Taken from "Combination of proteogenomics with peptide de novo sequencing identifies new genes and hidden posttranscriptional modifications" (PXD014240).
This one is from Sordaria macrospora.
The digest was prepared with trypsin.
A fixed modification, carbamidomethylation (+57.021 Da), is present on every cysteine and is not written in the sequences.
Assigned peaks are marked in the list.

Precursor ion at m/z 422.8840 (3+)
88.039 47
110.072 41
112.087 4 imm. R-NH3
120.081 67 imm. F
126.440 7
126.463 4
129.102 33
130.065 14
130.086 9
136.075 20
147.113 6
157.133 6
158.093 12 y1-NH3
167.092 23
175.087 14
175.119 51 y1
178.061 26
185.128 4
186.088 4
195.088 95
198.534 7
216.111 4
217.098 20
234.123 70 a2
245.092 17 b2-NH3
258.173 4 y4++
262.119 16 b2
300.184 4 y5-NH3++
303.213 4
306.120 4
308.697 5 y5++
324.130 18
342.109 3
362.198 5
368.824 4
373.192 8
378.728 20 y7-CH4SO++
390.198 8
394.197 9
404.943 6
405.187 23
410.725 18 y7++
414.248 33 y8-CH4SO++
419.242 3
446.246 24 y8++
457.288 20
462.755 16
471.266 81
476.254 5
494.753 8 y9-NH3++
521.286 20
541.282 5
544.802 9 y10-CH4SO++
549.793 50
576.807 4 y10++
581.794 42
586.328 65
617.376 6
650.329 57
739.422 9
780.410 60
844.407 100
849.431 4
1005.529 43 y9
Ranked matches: {"NFNAGM(+15.99)TALRR": "confident"}
Modified residues: oxidation on M6
Molecular formula: C52H87N19O16S
Precursor mass error: +0.2 ppm
Backbone bonds with an ion: 7 of 10
From protein: Glyoxylate reductase (SMACR_03031, A0A8S8ZVV4)
Protein positions: 149-159
Organism: Sordaria macrospora
Order not shown by the fragments: G5-M6, A8-R10